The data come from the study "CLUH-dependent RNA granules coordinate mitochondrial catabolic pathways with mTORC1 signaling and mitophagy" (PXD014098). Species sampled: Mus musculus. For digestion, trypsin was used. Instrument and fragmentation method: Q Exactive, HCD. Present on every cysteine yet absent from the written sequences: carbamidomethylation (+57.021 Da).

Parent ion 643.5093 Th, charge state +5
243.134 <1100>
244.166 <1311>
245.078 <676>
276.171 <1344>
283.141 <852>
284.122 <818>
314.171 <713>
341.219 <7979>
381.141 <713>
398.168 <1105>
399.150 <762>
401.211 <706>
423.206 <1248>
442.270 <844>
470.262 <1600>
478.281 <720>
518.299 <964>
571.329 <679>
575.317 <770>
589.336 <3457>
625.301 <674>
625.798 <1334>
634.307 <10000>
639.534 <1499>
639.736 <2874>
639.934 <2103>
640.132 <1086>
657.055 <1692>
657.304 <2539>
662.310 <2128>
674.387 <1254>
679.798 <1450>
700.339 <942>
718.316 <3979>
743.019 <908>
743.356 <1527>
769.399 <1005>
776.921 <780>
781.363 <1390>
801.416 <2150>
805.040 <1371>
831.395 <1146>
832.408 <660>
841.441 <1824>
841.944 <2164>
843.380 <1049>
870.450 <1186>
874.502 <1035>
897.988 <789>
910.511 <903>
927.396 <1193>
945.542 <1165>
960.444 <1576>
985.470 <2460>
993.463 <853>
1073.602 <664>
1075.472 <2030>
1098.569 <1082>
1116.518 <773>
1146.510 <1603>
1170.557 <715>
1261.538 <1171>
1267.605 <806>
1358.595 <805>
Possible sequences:
1) FKLEAPDADELPRSDFDPGQDTYQHPPK - 99%
PTMs: none
Precursor error: +1.6 ppm
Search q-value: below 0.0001
Species: Mus musculus
Neutral mass: 3212.510 Da
Peak annotations: 243.134 internal LE, 244.166 y2, 245.078 internal DE, 276.171 b2, 283.141 internal PGQ, 284.122 internal APD, 314.171 internal LEA, 341.219 y3, 398.168 internal DPGQ, 399.150 internal PDAD, 401.211 b7^2, 423.206 y11^3, 478.281 y4, 518.299 b4, 571.329 b5-18, 589.336 b5, 625.301 y11-18^2, 625.798 y11-17^2, 634.307 y11^2, 662.310 y17^3, 718.316 internal PRSDFD, 743.019 y19^3, 743.356 y19^3 13C, 769.399 y6, 781.363 y20^3, 801.416 b7, 805.040 y21^3, 843.380 y22^3, 870.450 y7, 985.470 y8, 1116.518 b10, 1170.557 y10, 1267.605 y11